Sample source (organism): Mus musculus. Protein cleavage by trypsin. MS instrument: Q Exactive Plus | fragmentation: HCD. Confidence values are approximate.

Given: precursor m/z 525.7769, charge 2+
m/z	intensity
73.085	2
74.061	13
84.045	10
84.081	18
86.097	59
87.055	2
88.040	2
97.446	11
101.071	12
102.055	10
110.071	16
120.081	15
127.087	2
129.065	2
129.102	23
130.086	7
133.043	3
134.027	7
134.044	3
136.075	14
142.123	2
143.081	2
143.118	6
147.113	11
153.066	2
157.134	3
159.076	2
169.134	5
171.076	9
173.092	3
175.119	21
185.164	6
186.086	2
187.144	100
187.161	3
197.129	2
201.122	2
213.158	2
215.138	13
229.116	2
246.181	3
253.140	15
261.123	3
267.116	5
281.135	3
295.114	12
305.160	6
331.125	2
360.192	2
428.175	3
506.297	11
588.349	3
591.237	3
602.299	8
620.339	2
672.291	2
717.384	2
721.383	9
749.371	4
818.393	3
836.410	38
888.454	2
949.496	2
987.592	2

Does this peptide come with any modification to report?
None to report.

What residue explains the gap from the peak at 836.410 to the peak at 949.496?
Here the gap is 113.086, a match for leucine or isoleucine (L/I) with its residue mass of 113.084.

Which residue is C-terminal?
K, that is, lysine.

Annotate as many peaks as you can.
| m/z | ion |
|---|---|
| 147.113 | y1 |
| 246.181 | y2 |
| 506.297 | y4 |
| 620.339 | y5 |
| 721.383 | y6 |
| 836.410 | y7 |
| 949.496 | y8 |
| 215.138 | b2 |
| 129.102 | y1-H2O |
| 130.086 | y1-NH3 |
| 818.393 | y7-H2O |
| 197.129 | b2-H2O |
| 74.061 | a1 |
| 187.144 | a2 |
| 201.122 | internal LD-CO |
| 229.116 | internal LD |
| 261.123 | internal PY |
| 331.125 | internal DTN |
| 360.192 | internal PYV |
| 428.175 | internal DTNP |
| 84.081 | imm(K-NH3) |
| 86.097 | imm(L/I) |
| 87.055 | imm(N) |
| 88.040 | imm(D) |
| 136.075 | imm(Y) |

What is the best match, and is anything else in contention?
TLDTNPYVK (99%)

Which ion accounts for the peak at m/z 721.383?
The peak at m/z 721.383 is assigned to y6, which represents the last 6 residues (TNPYVK), charge 1+.